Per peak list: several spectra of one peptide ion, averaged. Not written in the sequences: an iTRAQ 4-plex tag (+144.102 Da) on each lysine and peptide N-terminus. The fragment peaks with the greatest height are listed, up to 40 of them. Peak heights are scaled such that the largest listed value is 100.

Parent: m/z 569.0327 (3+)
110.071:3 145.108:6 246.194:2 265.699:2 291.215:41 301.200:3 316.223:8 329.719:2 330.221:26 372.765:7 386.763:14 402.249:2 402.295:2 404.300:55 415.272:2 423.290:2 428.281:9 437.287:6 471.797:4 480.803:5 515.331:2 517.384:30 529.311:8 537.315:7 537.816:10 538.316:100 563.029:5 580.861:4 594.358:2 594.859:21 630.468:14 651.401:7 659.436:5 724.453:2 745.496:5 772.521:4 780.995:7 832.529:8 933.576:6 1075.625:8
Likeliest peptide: LKEITSDLLIK (confident, 99%)
Modified residues: only the fixed ones
Molecular formula: C70[13C]9H141N16[15N]3O21
Calculated mass: 1704.0762 Da
Explained intensity: 87%
Bonds covered: 10 of 10
Protein match: Cytoadherence-linked asexual protein 3.1 (CLAG3.1, O77310)
Organism: Plasmodium falciparum
Interpreted peaks: 538.316 = b7++; 404.300 = y2+; 291.215 = y1+; 517.384 = y3+; 330.221 = b3++; 594.859 = b8++; 630.468 = y4+; 386.763 = b4++; 428.281 = b5-H2O++; 832.529 = y6+; 529.311 = b7-H2O++; 1075.625 = b7+; 651.401 = b9++; 145.108 = tag ion; 933.576 = y7+; 437.287 = b5++; 659.436 = b3+; 745.496 = y5+; 563.029 = prec-H2O+++; 480.803 = b6++; 772.521 = b4+; 471.797 = b6-H2O++; 724.453 = y10++; 265.699 = b2++; 402.249 = internal KE; 515.331 = internal KEI

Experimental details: Biological source: Plasmodium falciparum. Precursor fragmentation: HCD.